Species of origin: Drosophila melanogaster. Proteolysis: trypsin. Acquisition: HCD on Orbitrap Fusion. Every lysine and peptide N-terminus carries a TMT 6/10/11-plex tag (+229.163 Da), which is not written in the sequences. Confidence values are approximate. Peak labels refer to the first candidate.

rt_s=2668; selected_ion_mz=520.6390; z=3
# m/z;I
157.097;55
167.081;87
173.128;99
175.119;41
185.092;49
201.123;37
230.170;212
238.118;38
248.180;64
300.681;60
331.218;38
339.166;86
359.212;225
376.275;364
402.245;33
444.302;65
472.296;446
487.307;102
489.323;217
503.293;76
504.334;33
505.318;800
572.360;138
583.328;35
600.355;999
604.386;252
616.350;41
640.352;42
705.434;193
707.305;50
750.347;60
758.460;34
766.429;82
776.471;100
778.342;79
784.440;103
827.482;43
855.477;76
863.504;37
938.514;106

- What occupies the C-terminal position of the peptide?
  Residue: lysine (K).

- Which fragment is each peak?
  - y1, 376.28
- y2, 505.32
- y3, 604.39
- y4, 705.43
- y5, 776.47
- y6, 863.50
- b1, 359.21
- b2, 472.30
- b3, 600.36
- b5, 784.44
- b6, 855.48
- y2-H2O, 487.31
- y5-H2O, 758.46
- b3-NH3, 583.33
- b5-H2O, 766.43
- b7-H2O, 938.51
- a1, 331.22
- a2, 444.30
- a3, 572.36
- a6, 827.48
- int. PS-CO, 157.10
- int. PS-H2O, 167.08
- int. TV-CO, 173.13
- int. PS, 185.09
- int. TV, 201.12
- cleaved tag, 230.17

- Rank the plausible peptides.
  ELQPSATVEK
Estimated confidence: near certain, 99%
Close rivals: nothing close

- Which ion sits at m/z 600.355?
  Identity of m/z 600.355: b3 - the first 3 residues (ELQ), charge 1+.

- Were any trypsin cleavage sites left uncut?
  It has none.

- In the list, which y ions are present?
  y1, y2, y3, y4, y5 and y6.

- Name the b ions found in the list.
  b1, b2, b3, b5 and b6.